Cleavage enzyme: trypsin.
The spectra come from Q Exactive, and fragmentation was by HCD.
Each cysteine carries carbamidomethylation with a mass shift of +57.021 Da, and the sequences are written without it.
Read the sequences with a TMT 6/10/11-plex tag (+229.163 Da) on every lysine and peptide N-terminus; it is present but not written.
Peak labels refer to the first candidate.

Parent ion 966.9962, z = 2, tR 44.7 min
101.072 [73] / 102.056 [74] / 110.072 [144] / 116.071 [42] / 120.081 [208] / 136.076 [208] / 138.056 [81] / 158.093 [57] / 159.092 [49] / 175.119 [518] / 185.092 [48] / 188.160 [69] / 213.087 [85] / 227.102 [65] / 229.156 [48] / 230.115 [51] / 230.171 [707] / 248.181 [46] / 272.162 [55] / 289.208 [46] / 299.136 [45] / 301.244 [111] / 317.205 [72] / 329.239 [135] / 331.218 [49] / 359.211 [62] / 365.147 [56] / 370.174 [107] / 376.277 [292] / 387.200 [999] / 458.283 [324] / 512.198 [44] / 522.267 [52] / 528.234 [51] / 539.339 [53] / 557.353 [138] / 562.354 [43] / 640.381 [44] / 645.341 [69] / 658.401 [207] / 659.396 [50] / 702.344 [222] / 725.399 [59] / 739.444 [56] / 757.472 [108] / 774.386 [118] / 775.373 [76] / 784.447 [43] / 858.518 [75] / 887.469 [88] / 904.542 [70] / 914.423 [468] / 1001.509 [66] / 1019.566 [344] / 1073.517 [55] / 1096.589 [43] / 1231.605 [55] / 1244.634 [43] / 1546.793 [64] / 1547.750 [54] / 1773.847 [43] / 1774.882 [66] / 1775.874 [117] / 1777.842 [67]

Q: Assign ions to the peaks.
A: E immonium 102.056 | F immonium 120.081 | y(1)-NH3 158.093 | y(1) 175.119 | internal DP-CO 185.092 | internal DP 213.087 | intact tag 230.171 | a(1) 301.244 | b(1) 329.239 | y(3)-NH3 370.174 | y(3) 387.200 | b(2) 458.283 | internal PDSLD 528.234 | b(3)-H2O 539.339 | b(3) 557.353 | b(4) 658.401 | y(6) 702.344 | b(5) 757.472 | b(6) 904.542 | y(8) 914.423 | b(7) 1019.566 | b(12) 1546.793

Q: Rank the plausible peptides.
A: VEVTVFDPDSLDPDR, probability 0.99

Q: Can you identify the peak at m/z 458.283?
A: That's b(2) at m/z 458.283, in other words the first 2 residues (VE), charge 1+.

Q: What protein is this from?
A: Endoplasmic reticulum-Golgi intermediate compartment protein 3 (ERGIC3, Q9Y282), residues 127 to 141.

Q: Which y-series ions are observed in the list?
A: y1, y3, y6 and y8.

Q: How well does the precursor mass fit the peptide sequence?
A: The error is +5.1 ppm relative to the theoretical m/z of 966.9912.